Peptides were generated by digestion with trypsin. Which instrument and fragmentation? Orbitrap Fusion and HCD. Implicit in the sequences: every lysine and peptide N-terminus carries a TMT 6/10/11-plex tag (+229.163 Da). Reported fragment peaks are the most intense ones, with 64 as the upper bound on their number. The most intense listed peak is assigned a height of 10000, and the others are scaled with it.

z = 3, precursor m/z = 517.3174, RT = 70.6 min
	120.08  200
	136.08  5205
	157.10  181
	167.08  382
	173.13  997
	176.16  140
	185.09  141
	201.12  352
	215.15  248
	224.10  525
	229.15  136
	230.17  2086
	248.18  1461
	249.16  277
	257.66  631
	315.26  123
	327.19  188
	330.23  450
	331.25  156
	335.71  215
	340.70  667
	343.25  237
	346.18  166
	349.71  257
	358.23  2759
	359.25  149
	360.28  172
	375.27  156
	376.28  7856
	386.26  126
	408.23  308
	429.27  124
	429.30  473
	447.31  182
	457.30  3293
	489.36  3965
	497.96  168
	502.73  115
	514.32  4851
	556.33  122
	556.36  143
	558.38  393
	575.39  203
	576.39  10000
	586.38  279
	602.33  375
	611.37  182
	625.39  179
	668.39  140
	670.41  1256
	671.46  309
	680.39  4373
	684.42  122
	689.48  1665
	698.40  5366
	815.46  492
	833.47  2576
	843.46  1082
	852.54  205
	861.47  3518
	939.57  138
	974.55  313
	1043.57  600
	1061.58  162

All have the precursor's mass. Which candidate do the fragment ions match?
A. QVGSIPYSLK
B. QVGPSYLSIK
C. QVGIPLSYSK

Answer: B (QVGPSYLSIK). b and y ions with a match: 8 for A, 14 for B and 4 for C.

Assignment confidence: near certain
Annotation:
136.08,imm Y
157.10,VG internal
167.08,PS-H2O internal
173.13,LS-CO internal
185.09,PS internal
201.12,LS internal
230.17,whole tag
330.23,a1
358.23,b1
359.25,y1-NH3
376.28,y1
429.30,a2
457.30,b2
489.36,y2
514.32,b3
558.38,y3-H2O
576.39,y3
611.37,b4
670.41,a5
671.46,y4-H2O
680.39,b5-H2O
689.48,y4
698.40,b5
833.47,a6
843.46,b6-H2O
852.54,y5
861.47,b6
939.57,y6
974.55,b7
1043.57,b8-H2O
1061.58,b8